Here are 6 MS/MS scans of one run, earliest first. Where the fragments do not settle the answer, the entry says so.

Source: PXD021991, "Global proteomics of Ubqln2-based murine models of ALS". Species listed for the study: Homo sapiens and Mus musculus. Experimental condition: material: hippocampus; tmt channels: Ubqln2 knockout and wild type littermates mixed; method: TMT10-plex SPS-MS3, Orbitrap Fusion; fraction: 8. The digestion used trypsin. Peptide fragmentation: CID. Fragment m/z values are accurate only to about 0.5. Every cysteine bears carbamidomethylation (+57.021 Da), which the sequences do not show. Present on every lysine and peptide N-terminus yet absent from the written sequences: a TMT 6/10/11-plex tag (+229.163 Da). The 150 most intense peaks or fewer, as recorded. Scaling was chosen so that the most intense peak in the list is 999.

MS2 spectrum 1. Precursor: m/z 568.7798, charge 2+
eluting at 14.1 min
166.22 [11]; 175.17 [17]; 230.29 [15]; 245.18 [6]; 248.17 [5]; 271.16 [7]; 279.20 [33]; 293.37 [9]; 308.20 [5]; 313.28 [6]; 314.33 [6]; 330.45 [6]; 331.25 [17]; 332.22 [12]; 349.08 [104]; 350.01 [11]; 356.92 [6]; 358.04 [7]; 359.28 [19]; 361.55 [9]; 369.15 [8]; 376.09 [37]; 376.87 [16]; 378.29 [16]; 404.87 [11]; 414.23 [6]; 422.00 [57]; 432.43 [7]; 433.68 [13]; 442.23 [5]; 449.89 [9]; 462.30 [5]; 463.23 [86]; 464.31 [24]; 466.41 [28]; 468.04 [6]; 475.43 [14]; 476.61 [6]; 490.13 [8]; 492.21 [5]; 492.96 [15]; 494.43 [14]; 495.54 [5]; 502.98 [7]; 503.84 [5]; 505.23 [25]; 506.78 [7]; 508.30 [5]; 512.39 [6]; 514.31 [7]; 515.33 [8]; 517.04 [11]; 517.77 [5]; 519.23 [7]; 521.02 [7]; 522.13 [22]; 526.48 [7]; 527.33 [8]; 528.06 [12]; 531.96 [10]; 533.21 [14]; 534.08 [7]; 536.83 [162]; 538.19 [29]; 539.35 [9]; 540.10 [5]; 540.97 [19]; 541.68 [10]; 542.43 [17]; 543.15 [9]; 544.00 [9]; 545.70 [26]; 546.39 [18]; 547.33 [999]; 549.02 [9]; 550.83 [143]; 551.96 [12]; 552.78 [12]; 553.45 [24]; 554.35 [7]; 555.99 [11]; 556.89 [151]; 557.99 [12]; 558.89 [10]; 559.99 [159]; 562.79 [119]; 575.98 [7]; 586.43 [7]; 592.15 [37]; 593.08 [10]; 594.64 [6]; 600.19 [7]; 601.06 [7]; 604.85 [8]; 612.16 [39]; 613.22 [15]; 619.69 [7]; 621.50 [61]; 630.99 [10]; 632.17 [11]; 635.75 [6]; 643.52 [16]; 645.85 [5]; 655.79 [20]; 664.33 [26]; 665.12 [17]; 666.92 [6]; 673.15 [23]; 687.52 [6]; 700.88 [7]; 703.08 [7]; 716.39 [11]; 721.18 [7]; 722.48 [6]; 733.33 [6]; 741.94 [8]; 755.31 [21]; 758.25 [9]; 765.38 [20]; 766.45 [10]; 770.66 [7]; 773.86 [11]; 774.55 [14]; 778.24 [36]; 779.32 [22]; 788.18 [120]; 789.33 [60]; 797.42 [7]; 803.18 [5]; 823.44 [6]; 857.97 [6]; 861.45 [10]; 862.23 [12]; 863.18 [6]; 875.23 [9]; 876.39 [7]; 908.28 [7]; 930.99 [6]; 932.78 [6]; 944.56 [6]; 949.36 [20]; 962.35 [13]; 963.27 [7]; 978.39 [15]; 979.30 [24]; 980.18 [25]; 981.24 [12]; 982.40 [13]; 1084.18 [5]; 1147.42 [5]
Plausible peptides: {"EWQDSSR": 0.90}
Chemical formula: C45[13C]4H74N13[15N]O17; Protein match: Golgb1 protein (Golgb1, B2RWW2); Taxon: Mus musculus
Matched peaks: y3 (349.08); y5 (592.15); y6 (778.24); b3 (673.15); b4 (788.18); p-H2O++ (559.99); y3 isotope (350.01); y5 isotope (593.08); y6 isotope (779.32); b4 isotope (789.33)

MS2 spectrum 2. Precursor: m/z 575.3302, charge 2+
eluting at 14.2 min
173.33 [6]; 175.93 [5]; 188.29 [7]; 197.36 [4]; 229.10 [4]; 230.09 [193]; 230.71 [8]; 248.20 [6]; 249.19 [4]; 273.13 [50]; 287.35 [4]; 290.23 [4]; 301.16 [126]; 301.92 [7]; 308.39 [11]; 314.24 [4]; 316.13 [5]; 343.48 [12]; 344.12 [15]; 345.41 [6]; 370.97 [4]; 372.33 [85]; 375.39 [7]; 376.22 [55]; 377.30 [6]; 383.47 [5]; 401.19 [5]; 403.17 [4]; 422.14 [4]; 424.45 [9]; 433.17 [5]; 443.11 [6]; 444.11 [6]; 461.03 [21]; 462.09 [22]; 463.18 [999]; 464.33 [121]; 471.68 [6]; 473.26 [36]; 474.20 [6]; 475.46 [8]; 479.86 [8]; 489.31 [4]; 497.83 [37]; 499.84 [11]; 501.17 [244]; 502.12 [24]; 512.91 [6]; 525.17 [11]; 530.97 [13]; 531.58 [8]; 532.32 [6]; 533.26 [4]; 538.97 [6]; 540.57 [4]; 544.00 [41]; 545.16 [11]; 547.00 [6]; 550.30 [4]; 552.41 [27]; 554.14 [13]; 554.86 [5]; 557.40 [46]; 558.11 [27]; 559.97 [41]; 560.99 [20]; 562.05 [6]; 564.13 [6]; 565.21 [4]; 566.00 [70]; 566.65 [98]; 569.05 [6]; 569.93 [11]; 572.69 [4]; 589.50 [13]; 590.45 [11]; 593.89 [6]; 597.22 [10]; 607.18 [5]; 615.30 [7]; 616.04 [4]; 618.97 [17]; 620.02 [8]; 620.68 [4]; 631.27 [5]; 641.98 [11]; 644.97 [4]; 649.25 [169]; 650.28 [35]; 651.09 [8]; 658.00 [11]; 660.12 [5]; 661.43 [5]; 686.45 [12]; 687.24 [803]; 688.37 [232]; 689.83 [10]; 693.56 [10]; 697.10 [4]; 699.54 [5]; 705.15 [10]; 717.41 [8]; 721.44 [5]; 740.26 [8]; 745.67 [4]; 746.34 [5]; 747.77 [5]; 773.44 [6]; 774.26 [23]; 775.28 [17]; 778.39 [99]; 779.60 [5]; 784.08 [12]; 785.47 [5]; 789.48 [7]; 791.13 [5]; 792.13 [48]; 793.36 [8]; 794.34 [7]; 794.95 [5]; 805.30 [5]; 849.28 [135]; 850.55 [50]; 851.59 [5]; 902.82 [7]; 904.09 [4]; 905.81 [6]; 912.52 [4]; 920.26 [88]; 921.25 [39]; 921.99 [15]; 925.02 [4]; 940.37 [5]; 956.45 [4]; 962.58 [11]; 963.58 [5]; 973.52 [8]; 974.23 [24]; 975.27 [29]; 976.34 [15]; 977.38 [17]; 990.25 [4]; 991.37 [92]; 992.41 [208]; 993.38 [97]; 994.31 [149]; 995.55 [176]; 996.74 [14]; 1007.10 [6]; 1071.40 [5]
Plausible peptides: {"AAEADSK": 0.55}
Matched peaks: y1 (376.22); y2 (463.18); y4 (649.25); y5 (778.39); y6 (849.28); b1 (301.16); b2 (372.33); b3 (501.17); b5 (687.24); b6 (774.26); a1 (273.13); a3 (473.26); y1 isotope (377.30); y2 isotope (464.33); b3 isotope (502.12); y4 isotope (650.28); b5 isotope (688.37)

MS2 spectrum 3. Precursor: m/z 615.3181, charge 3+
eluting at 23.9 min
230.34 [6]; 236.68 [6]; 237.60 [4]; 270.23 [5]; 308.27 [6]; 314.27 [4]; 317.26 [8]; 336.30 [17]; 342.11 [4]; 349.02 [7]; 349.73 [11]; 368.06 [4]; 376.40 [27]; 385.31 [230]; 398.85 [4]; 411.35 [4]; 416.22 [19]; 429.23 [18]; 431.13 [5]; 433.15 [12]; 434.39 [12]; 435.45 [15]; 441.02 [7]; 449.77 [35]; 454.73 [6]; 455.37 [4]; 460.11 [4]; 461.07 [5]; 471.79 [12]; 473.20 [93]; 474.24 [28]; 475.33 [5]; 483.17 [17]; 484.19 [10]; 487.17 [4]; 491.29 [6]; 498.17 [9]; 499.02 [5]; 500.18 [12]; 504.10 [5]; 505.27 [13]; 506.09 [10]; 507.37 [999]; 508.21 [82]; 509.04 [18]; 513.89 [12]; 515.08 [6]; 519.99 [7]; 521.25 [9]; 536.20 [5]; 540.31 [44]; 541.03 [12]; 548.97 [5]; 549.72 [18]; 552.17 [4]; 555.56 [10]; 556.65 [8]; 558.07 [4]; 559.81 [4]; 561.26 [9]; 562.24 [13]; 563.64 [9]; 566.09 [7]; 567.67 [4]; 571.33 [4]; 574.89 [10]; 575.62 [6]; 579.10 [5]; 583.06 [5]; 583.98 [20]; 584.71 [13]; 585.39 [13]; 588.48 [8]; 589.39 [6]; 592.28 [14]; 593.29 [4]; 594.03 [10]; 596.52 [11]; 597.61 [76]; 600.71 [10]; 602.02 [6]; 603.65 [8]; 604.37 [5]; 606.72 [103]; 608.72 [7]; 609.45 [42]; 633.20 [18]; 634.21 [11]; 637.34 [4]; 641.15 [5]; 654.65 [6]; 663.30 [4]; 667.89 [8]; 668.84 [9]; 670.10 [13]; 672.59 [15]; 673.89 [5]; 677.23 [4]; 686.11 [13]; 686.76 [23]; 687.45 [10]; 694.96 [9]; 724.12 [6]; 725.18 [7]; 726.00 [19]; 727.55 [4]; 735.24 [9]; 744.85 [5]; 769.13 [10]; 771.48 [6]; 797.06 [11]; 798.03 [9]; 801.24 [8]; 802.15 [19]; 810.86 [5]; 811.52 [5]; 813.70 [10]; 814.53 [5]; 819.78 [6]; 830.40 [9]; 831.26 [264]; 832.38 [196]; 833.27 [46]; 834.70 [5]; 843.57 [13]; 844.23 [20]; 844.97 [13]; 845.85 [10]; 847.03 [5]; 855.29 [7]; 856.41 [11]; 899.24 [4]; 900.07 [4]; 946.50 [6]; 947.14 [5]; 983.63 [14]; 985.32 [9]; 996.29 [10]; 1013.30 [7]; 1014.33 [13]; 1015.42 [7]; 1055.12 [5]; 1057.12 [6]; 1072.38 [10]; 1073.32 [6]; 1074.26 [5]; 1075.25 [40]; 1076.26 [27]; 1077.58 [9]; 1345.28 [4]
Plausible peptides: {"RNPGDEDPTCPK": 0.99}
Chemical formula: C71[13C]8H128N20[15N]2O26S; Protein match: CIP7 (2010204K13Rik, Q9JM45); Taxon: Mus musculus
Matched peaks: y2 (473.20); y5 (831.26); y7 (1075.25); b5++ (385.31); b6++ (449.77); b7++ (507.37); b9++ (606.72); b10++ (686.76); p-H2O+++ (609.45); y2 isotope (474.24); y7 isotope (1076.26)

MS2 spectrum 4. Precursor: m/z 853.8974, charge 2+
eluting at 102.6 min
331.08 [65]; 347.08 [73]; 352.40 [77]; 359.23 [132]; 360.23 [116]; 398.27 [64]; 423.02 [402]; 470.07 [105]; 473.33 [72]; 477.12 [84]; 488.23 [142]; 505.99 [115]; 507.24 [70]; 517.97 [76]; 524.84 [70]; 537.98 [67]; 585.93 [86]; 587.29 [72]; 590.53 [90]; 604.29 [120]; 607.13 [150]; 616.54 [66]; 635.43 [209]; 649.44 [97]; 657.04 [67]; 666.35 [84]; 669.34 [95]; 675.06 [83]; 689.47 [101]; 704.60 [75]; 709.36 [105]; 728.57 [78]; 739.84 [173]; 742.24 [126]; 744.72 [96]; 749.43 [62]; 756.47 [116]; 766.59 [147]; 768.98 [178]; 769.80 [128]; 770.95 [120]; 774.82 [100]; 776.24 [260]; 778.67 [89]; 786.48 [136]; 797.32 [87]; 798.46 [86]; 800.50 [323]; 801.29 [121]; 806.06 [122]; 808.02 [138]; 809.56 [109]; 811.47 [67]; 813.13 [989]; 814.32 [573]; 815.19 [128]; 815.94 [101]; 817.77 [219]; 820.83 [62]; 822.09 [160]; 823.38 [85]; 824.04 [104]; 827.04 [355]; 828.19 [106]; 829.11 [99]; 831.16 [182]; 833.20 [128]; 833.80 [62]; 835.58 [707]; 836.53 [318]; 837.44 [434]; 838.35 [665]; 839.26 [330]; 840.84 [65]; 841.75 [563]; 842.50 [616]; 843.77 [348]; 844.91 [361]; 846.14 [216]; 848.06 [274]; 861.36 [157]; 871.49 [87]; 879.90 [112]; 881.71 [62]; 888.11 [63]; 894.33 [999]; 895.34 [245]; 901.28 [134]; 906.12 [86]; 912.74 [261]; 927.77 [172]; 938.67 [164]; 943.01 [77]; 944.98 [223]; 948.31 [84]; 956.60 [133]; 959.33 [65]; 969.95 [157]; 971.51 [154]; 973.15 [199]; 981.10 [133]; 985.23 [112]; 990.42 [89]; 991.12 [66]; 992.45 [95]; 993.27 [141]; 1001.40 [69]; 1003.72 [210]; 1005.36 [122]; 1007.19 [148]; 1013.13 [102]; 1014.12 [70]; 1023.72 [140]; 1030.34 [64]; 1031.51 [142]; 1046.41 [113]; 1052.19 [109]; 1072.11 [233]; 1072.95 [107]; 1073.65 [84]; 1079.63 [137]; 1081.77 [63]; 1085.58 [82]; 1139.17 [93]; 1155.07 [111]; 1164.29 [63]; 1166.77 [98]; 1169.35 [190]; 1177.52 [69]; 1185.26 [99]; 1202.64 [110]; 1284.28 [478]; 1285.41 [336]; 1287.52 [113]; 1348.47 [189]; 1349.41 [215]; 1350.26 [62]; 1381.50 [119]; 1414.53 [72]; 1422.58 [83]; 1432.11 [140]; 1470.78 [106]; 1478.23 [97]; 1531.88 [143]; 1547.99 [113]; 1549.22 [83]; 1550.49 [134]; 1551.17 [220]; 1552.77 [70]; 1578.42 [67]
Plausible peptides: {"EFESGDFQDFTR": 0.98}
Chemical formula: C73[13C]4H108N17[15N]O26; Protein match: Synergin gamma (Synrg, Q5SV85); Taxon: Mus musculus
Matched peaks: y3 (423.02); y4 (537.98); y6 (813.13); y8 (985.23); y9 (1072.11); y11 (1348.47); b2 (505.99); b6 (894.33); b8 (1169.35); b9 (1284.28); b10-NH3 (1414.53); a1 (331.08); a3 (607.13); p-H2O++ (844.91); y6 isotope (814.32); b6 isotope (895.34); y9 isotope (1072.95); b9 isotope (1285.41)

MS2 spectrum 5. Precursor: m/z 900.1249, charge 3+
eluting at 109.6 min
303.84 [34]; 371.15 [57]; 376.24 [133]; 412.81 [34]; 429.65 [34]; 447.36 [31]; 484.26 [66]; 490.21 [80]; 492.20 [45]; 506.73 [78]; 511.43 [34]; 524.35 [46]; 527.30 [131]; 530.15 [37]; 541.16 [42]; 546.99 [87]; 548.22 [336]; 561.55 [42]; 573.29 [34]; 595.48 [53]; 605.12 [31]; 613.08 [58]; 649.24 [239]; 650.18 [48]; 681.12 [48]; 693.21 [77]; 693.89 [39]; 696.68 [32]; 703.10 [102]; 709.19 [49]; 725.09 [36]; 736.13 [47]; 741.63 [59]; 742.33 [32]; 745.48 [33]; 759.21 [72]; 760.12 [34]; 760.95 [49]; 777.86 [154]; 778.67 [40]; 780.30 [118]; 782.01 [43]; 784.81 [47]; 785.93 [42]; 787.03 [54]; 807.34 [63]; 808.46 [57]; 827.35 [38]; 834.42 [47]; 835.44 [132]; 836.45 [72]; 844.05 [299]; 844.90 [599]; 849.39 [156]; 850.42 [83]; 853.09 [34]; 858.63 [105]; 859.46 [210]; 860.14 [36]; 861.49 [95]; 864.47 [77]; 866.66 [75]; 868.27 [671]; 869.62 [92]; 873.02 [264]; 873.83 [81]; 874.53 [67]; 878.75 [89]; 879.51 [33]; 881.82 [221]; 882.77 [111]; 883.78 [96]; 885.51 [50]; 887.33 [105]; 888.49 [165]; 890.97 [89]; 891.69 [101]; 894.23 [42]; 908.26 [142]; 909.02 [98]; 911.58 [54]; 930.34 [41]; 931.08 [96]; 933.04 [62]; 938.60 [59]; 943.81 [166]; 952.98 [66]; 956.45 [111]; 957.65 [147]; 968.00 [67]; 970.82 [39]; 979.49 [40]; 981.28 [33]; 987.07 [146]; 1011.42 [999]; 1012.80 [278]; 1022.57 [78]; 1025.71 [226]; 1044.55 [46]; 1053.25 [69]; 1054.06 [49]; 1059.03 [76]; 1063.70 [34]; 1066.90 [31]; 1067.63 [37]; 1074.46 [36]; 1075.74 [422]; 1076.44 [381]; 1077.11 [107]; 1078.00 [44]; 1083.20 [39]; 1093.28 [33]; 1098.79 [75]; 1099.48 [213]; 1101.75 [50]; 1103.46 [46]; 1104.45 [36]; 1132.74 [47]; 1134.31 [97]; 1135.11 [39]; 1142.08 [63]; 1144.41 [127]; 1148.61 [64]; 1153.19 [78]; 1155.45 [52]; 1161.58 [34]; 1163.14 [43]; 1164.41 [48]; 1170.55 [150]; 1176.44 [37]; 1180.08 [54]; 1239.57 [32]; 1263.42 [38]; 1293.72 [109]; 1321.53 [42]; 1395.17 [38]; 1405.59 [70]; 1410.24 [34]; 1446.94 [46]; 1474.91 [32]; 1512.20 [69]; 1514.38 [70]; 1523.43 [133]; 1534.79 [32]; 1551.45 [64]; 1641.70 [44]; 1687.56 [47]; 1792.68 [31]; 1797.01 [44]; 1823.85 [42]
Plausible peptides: {"EPAPCVQPPTVEANAMQTGDK": 0.99}
Chemical formula: C109[13C]8H190N28[15N]2O38S2; Protein match: Breast carcinoma-amplified sequence 1 homolog (Bcas1, Q80YN3); Taxon: Mus musculus
Matched peaks: y1 (376.24); y3 (548.22); y4 (649.24); y7 (979.49); y7++ (490.21); y9 (1164.41); y14++ (844.90); y20++ (1170.55); b3 (527.30); b7 (1011.42); b11 (1405.59); b11++ (703.10); b12 (1534.79); b17++ (1025.71); b18++ (1075.74); y14-H2O++ (835.44); b15-H2O++ or b15-NH3++ (887.33); y6 or y15++ (908.26); y4 isotope (650.18)

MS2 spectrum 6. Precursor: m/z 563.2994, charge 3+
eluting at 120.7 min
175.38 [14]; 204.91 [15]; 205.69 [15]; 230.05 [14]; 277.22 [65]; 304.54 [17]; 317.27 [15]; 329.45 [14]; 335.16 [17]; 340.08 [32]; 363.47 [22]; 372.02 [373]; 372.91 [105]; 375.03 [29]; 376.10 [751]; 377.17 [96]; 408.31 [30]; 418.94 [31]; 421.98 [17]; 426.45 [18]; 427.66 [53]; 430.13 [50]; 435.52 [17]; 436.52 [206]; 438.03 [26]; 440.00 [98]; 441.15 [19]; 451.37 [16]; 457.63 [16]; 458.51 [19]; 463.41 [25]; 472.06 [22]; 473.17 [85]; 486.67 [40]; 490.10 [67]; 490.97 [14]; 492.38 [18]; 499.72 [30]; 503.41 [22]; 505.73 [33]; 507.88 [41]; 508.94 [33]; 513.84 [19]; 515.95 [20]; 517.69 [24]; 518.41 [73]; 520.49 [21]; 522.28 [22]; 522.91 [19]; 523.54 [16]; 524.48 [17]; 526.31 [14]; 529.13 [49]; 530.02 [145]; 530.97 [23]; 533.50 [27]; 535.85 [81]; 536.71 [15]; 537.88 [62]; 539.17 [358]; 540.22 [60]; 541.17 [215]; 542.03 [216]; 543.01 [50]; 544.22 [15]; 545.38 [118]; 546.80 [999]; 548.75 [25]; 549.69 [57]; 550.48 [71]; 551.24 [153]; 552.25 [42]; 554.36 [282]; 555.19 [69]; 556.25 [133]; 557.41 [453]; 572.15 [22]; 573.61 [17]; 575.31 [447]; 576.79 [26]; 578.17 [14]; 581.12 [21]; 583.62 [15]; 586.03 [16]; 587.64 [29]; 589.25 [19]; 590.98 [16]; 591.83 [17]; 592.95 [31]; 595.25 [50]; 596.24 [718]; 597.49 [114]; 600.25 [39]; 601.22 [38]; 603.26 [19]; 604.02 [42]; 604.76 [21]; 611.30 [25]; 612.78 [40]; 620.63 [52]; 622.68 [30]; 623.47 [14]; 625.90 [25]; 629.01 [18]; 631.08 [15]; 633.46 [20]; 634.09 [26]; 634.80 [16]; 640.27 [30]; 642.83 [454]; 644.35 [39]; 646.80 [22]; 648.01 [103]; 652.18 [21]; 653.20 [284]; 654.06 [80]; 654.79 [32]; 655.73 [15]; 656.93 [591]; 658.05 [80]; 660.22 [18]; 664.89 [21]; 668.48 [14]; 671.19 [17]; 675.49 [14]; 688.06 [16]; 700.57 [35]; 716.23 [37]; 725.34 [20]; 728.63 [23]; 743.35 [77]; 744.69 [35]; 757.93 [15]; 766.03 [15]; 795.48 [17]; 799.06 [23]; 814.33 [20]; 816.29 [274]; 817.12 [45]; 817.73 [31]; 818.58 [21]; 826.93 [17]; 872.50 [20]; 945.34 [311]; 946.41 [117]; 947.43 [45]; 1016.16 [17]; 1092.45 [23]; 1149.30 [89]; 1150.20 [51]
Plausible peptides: {"FLYYEM(ox)GYK": 0.99}
Chemical formula: C76[13C]8H120N12[15N]2O20S
Matched peaks: y1 (376.10); y2 (539.17); y3 (596.24); y4 (743.35); y4++ (372.02); y5++ (436.52); b2 (490.10); b3 (653.20); b4 (816.29); b5 (945.34); b5++ (473.17); b6 (1092.45); b6++ (546.80); b7 (1149.30); b7++ (575.31); b8++ (656.93); p-H2O+++ (557.41); b2 isotope (490.97); y2 isotope (540.22); b3 isotope (654.06); b4 isotope (817.12); b5 isotope (946.41); b7 isotope (1150.20)